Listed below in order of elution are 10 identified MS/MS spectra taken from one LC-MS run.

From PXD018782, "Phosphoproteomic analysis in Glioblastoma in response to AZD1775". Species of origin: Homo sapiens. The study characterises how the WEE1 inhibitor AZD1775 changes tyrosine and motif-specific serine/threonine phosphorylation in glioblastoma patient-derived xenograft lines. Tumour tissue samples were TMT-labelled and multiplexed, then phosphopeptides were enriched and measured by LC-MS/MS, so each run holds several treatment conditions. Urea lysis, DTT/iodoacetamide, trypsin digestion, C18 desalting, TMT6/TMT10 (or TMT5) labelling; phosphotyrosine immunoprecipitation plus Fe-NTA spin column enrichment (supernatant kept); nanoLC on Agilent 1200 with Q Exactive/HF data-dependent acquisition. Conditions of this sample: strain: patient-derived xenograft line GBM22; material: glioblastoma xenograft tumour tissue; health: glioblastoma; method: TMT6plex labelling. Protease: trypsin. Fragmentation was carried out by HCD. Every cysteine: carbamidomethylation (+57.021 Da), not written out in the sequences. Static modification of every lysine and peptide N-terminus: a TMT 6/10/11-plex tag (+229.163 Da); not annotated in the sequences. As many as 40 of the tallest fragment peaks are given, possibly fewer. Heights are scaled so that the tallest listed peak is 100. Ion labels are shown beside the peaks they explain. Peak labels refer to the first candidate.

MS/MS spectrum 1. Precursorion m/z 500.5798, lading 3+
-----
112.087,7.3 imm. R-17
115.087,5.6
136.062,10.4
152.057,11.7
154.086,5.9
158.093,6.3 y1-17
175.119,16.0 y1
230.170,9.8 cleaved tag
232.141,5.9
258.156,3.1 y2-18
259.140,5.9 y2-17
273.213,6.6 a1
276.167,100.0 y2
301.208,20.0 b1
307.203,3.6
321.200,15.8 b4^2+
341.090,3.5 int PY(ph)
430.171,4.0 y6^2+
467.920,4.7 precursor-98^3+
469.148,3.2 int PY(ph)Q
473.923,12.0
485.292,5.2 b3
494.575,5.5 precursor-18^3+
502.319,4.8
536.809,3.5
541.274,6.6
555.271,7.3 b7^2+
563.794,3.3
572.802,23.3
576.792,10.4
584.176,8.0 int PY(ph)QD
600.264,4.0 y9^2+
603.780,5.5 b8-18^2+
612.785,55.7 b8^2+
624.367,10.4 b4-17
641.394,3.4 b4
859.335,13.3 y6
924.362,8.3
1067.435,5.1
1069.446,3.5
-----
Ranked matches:
1) APSRPY(ph)QDTR (0.99)
Calculated mass: 1498.7132 Da
Precursor error: +2.9 ppm
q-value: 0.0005

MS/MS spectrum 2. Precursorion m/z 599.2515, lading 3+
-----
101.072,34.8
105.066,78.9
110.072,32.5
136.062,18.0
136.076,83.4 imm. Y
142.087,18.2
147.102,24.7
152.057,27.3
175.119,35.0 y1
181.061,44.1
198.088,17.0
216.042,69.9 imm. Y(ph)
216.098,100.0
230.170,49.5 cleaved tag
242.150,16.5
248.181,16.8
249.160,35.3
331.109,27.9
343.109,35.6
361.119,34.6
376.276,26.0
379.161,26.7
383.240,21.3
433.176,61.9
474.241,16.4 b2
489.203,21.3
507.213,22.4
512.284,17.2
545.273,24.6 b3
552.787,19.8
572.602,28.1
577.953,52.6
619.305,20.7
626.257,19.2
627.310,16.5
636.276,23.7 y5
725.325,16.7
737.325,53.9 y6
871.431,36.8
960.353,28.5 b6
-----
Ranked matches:
1) EDAY(ph)DGVTSENMR (0.99)
Calculated mass: 1794.7335 Da
Precursor error: -0.4 ppm
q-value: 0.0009

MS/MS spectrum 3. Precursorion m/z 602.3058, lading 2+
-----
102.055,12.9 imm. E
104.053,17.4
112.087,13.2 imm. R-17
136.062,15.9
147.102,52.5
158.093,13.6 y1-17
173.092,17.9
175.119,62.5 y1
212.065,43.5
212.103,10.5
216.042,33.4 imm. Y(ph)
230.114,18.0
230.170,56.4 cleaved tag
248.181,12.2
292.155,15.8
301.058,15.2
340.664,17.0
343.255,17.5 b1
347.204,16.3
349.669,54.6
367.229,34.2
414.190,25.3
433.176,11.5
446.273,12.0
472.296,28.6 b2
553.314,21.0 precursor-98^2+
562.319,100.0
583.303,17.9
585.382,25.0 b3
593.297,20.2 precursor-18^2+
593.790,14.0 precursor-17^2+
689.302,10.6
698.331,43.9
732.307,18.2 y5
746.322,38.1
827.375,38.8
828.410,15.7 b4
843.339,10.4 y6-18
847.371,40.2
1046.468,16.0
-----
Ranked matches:
1) LELY(ph)SNR (0.99)
Calculated mass: 1202.5899 Da
Precursor error: +5.9 ppm
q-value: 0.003

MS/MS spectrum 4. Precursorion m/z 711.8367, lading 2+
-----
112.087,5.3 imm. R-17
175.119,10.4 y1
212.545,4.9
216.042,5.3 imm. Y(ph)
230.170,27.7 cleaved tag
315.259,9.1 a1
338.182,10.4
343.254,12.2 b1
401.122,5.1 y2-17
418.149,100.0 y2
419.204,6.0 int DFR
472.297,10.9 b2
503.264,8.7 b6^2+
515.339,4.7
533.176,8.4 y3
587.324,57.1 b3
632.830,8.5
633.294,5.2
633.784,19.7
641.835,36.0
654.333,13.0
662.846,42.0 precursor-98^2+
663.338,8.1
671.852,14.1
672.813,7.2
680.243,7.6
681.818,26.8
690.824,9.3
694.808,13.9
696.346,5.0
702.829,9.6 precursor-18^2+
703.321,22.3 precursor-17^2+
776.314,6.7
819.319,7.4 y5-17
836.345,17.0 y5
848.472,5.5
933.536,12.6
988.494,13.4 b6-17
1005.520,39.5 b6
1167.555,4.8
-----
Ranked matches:
1) LEDFRDY(ph)R (0.98)
Calculated mass: 1421.6543 Da
Precursor error: +3.2 ppm
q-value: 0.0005

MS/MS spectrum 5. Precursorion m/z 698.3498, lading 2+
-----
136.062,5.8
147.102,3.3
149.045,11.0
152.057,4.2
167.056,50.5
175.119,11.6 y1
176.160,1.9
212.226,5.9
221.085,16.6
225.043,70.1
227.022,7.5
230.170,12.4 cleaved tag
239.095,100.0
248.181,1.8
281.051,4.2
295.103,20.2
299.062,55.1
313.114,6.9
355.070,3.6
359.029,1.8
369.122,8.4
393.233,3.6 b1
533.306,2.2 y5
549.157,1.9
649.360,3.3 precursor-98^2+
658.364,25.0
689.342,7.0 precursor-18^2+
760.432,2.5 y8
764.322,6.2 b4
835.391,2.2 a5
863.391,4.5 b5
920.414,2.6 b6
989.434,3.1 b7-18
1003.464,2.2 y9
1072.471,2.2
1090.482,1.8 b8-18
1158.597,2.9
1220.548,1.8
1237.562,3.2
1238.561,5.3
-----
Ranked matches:
1) YY(ph)GAVGSTLR (0.90)
Calculated mass: 1394.6798 Da
Precursor error: +3.7 ppm
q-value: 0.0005

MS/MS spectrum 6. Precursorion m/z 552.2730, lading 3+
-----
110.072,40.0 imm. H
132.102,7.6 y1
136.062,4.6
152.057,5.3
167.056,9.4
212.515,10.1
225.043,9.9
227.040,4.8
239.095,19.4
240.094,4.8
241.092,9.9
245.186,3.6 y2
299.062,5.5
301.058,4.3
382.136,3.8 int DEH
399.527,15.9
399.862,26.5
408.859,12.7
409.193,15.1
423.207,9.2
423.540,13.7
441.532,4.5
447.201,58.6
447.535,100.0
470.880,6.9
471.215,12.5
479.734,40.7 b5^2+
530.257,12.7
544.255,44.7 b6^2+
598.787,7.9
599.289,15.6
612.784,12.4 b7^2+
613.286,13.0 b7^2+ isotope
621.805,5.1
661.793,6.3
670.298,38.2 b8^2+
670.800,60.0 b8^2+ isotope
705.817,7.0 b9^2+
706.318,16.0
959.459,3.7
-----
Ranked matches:
1) Y(ph)RTIDEHDAII (0.99)
Calculated mass: 1653.7966 Da
Precursor error: +0.3 ppm
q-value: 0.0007

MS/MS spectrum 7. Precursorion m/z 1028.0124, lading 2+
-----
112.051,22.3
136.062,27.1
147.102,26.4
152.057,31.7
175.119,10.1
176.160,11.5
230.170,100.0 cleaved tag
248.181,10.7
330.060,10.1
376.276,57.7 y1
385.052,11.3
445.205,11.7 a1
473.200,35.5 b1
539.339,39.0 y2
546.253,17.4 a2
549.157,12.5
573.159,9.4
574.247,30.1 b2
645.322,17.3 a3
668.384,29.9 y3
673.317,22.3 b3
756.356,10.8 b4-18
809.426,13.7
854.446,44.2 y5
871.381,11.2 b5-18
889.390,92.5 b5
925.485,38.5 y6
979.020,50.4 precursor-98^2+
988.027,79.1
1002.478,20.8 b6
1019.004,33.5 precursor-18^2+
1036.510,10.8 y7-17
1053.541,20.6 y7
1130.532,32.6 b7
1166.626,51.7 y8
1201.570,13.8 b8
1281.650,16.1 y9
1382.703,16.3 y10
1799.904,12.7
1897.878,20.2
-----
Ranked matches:
1) Y(ph)TVTDLQAGEEYK (0.99)
Calculated mass: 2054.0015 Da
Precursor error: +4.3 ppm
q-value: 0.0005

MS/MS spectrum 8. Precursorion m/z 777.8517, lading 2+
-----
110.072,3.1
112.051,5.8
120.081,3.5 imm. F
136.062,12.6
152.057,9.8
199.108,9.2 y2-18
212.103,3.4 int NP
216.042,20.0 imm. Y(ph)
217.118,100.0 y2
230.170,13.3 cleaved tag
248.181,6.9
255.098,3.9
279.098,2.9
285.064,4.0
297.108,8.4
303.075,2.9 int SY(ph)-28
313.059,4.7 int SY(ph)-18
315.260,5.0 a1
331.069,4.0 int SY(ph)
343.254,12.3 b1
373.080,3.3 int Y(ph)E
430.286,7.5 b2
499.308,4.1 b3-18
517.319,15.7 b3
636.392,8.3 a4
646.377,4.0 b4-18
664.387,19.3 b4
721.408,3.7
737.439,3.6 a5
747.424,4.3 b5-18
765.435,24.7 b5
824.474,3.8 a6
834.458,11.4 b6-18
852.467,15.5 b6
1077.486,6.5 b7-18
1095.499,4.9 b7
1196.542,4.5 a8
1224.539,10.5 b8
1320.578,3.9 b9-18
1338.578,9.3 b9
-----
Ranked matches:
1) LSSFTSY(ph)ENPT (0.99)
Calculated mass: 1553.6854 Da
Precursor error: +2.2 ppm
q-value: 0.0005

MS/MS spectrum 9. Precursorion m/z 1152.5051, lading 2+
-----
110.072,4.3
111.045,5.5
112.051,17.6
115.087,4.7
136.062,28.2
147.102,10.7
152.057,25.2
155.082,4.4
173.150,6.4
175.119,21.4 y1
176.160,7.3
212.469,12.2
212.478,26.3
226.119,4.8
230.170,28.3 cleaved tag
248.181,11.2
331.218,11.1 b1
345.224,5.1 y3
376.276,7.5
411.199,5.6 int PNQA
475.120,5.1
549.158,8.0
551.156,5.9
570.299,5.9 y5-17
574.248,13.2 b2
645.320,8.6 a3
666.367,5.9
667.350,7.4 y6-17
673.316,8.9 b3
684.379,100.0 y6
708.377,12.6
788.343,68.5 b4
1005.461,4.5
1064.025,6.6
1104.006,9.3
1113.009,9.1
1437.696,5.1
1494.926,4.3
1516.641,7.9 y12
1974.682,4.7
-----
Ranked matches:
1) TY(ph)VDPFTY(ph)EDPNQAVR (0.85)
Calculated mass: 2302.9752 Da
Precursor error: +8.9 ppm

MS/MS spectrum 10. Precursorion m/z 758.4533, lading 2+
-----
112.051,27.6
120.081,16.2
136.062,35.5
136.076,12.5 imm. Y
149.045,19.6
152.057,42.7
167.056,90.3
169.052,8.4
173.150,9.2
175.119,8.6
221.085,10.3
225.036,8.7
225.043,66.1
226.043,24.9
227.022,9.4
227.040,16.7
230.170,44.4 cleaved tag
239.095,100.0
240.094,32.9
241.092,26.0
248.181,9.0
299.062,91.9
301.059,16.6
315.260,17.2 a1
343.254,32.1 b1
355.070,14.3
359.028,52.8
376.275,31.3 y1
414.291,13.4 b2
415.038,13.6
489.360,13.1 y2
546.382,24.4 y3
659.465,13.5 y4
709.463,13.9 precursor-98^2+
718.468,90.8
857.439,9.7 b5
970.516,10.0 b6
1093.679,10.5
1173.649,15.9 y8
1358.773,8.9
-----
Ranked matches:
1) IAY(ph)SLLGLK (0.98)
Calculated mass: 1514.8879 Da
Precursor error: +2.7 ppm
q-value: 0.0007